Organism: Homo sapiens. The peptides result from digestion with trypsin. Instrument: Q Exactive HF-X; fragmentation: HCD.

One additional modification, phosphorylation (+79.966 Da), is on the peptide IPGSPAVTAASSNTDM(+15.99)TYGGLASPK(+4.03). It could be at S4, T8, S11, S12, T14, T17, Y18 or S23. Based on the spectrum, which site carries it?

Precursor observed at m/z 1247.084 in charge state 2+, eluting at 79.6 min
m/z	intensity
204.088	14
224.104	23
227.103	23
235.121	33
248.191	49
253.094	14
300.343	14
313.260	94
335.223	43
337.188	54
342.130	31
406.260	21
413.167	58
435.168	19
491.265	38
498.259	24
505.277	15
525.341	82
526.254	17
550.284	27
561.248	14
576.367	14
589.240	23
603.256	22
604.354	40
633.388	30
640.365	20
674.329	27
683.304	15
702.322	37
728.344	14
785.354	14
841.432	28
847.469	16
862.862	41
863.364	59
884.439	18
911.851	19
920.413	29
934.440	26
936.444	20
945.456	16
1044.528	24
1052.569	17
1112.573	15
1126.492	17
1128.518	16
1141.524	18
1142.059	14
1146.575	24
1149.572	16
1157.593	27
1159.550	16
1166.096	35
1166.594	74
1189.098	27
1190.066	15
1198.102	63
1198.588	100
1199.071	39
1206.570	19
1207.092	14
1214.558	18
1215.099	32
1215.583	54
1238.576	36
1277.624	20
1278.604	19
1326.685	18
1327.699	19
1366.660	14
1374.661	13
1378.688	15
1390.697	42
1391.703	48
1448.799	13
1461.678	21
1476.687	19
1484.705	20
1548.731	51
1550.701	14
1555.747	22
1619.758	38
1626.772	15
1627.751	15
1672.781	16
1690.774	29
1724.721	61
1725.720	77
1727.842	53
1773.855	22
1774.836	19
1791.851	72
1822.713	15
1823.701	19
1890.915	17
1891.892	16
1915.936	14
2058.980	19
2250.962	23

So it is S4: IPGS(+79.97)PAVTAASSNTDM(+15.99)TYGGLASPK(+4.03). There is a fit between b6 at 603.256, b7 at 702.322 and y18 at 1791.851 and S4, and none between b6 at 603.256, b7 at 702.322 and y18 at 1791.851 and T8. When tested against y15 at 1548.731, y16 at 1619.758 and y18 at 1791.851, the placement at S4 holds and the placement at S11 does not. There is a fit between y15 at 1548.731, y16 at 1619.758 and y18 at 1791.851 and S4, and none between y15 at 1548.731, y16 at 1619.758 and y18 at 1791.851 and S12.

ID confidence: firm
Assigned peaks: 248.19 (y2 +PK(+4.03)), 335.22 (y3 +S), 406.26 (y4 +A), 576.37 (y6 +GL), 633.39 (y7 +G), 1044.53 (y10 +M(+15.99)TY), 1159.55 (y11 +D), 1374.66 (y13 +NT), 1461.68 (y14 +S), 1548.73 (y15 +S), 1619.76 (y16 +A), 1690.77 (y17 +A), 1791.85 (y18 +T), 1890.92 (y19 +V), 2058.98 (y21 +PA), 435.17 (b4), 603.26 (b6 +PA), 702.32 (b7 +V), 945.46 (b10 +TAA), 1672.78 (y17-H2O), 1727.84 (y18-CH4SO), 1773.86 (y18-H2O), 1774.84 (y18-NH3), 337.19 (b4-H3PO4), 505.28 (b6-H3PO4), 604.35 (b7-H3PO4), 785.35 (b8-H2O), 847.47 (b10-H3PO4), 674.33 (a7), 1198.10 (precursor-H3PO4++), 1238.58 (precursor-NH3++), 589.24 (int. PGS(+79.97)PAV)